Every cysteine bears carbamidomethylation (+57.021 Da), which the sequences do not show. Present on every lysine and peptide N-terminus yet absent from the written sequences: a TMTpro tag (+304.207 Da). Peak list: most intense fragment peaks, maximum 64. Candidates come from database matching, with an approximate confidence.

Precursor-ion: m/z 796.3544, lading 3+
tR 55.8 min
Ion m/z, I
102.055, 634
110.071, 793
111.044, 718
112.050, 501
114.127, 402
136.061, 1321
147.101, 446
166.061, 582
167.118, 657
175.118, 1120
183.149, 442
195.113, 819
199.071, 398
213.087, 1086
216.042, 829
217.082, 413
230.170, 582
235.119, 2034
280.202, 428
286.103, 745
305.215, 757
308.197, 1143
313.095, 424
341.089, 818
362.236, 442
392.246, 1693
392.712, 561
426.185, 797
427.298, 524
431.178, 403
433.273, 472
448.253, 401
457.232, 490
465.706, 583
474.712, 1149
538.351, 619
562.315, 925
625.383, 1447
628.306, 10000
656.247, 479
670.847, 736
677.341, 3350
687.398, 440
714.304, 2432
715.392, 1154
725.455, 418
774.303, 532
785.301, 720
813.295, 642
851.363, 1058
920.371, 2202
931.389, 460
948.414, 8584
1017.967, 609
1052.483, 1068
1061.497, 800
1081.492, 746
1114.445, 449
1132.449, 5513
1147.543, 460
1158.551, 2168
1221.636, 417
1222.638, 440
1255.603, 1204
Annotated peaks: y1+ +R (175.118) | y6+ (714.304) | y7+ +H (851.363) | y7++ (426.185) | y8+ +P (948.414) | y8++ (474.712) | y9+ +I (1061.497) | y10+ +P (1158.551) | y11+ +P (1255.603) | y11++ (628.306) | b1+ +G (362.236) | b2+ +A (433.273) | b3+ +E (562.315) | b4+ +D (677.341) | b5+ +Y(ph) (920.371) | b7+ +PD (1132.449) | y8-NH3+ (931.389) | y8-H2O++ (465.706) | b7-H2O+ (1114.445) | internal PP-CO (167.118) | internal PP (195.113) | internal PD (213.087) | internal PH (235.119) | internal PPI (308.197) | internal Y(ph)P-CO (313.095) | internal Y(ph)P (341.089) | immonium E (102.055) | immonium H (110.071) | immonium Y(ph) (216.042) | intact tag (305.215)
Sequences that fit:
1) GAEDY(ph)PDPPIPHSYSSDR, 99%
Mods: phosphorylation on Y5
Molecular formula: C95[13C]7H149N24[15N]2O38P
Monoisotopic mass: 2386.0439 Da
Precursor error: -1.1 ppm
Explained intensity: 71%
Taxon: Homo sapiens

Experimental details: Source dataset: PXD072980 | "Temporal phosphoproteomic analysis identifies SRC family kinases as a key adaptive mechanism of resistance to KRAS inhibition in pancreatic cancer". The analysed material came from Homo sapiens. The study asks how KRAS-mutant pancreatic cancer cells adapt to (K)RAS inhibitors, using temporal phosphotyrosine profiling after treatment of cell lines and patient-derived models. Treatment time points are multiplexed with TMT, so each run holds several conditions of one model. Experimental condition: strain: SU.86.86; material: pancreatic cancer cells. The digest was prepared with trypsin. Data were collected with HCD fragmentation on Orbitrap Exploris 480.